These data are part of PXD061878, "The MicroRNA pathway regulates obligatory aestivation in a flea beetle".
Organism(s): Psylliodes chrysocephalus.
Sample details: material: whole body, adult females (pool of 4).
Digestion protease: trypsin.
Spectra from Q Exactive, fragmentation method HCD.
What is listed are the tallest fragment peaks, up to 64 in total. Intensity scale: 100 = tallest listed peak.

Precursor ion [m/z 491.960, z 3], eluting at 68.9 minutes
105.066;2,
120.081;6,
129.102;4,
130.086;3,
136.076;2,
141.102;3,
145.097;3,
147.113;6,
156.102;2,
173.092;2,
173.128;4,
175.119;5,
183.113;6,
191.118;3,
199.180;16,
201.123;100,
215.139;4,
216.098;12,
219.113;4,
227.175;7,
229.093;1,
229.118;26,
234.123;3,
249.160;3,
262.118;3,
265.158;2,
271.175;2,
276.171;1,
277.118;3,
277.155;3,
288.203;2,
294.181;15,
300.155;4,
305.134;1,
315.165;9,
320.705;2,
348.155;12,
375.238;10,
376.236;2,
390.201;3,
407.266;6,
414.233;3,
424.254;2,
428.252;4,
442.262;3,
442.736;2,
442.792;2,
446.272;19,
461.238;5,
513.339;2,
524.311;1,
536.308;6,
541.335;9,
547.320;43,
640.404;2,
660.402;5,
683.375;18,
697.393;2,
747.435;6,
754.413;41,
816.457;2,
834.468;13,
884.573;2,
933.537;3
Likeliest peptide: LISQVVSSITASLR
Match confidence: secure
Mods: none | Calculated monoisotopic mass: 1472.8562 Da | Explained intensity: 34% | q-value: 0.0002 | Source protein: Tubulin alpha chain (PSYICH_LOCUS1692, A0A9P0G739) | Measured neutral mass: 1472.858 Da | Order not shown by the fragments: S3-Q4
Peak identities: [(175.12, "y1"), (199.18, "a2"), (227.18, "b2"), (265.16, "y5-H2O 2+"), (271.18, "y2-NH3"), (288.20, "y2"), (315.17, "int(SQV)"), (375.24, "y3"), (414.23, "int(SQVV)"), (424.25, "b4-H2O"), (428.25, "int(ISQV)"), (442.26, "b4"), (446.27, "y4"), (513.34, "a5"), (524.31, "b5-NH3"), (541.34, "b5"), (547.32, "y5"), (640.40, "b6"), (660.40, "y6"), (747.44, "y7"), (816.46, "y8-H2O"), (834.47, "y8"), (933.54, "y9")]